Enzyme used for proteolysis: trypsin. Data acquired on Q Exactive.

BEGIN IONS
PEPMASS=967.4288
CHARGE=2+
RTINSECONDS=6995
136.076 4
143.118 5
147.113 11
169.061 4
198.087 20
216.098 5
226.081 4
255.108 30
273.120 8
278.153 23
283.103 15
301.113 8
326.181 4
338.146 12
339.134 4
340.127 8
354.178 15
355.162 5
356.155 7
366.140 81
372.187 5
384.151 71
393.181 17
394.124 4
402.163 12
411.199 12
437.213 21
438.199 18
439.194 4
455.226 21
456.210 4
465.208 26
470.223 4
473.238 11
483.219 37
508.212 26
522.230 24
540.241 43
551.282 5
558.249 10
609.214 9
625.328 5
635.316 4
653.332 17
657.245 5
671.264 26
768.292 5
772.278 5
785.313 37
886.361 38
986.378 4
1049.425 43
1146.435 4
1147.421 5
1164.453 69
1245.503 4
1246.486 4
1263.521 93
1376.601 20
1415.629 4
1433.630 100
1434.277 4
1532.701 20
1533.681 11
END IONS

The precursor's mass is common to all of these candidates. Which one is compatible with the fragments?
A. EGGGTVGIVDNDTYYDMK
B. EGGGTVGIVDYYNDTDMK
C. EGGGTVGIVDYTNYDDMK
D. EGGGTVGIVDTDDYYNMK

C
Series b and y, matched ions: 12 for A, 13 for B, 16 for C and 11 for D.

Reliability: confident
Annotation: [(1433.630, "y12"), (1263.521, "y10"), (384.151, "b5-H2O"), (1164.453, "y9"), (1049.425, "y8"), (540.241, "b7-H2O"), (886.361, "y7"), (483.219, "b6-H2O"), (785.313, "y6"), (671.264, "y5"), (508.212, "y4"), (278.153, "y2"), (1376.601, "y11"), (1532.701, "y13"), (393.181, "y3"), (653.332, "b8-H2O"), (283.103, "b4-H2O"), (402.163, "b5"), (147.113, "y1"), (558.249, "b7"), (273.120, "a4"), (301.113, "b4"), (216.098, "a3"), (768.292, "y6-NH3"), (1147.421, "y9-NH3"), (169.061, "b2-H2O"), (1415.629, "y12-H2O"), (394.124, "YDD internal"), (1245.503, "y10-H2O"), (226.081, "b3-H2O"), (1246.486, "y10-NH3"), (1146.435, "y9-H2O"), (136.076, "imm(Y)")]